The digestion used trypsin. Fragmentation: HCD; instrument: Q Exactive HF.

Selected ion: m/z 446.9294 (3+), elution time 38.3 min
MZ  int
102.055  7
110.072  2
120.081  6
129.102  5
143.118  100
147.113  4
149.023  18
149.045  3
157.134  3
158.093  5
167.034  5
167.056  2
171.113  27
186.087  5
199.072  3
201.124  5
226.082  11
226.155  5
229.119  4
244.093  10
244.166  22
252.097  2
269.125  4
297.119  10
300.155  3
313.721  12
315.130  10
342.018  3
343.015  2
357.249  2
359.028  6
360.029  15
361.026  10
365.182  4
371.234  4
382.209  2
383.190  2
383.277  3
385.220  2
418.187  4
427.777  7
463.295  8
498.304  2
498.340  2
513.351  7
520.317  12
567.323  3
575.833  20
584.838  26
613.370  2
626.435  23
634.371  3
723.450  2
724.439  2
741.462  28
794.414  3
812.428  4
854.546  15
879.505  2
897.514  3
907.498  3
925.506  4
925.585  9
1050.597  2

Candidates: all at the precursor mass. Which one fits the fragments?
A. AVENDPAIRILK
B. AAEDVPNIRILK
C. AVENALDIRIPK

C = AVENALDIRIPK.

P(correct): 99%
Fragment ions: 143.118 [a2] | 741.462 [y6] | 171.113 [b2] | 584.838 [y10++] | 626.435 [y5] | 244.166 [y2] | 575.833 [y10-H2O++] | 854.546 [y7] | 520.317 [y9++] | 313.721 [y5++] | 226.082 [internal EN-H2O] | 297.119 [internal ENA-H2O] | 244.093 [internal EN] | 315.130 [internal ENA] | 925.585 [y8] | 463.295 [y8++] | 427.777 [y7++] | 102.055 [immonium E] | 513.351 [y4] | 201.124 [internal VE-CO] | 186.087 [internal NA] | 226.155 [y2-H2O] | 129.102 [y1-H2O] | 158.093 [internal NA-CO] | 229.119 [internal VE] | 371.234 [y6++] | 147.113 [y1] | 383.277 [internal IRI] | 300.155 [b3] | 634.371 [y11++] | 357.249 [y3] | 385.220 [internal DIR] | 498.304 [internal LDIR] | 723.450 [y6-H2O] | 724.439 [y6-NH3]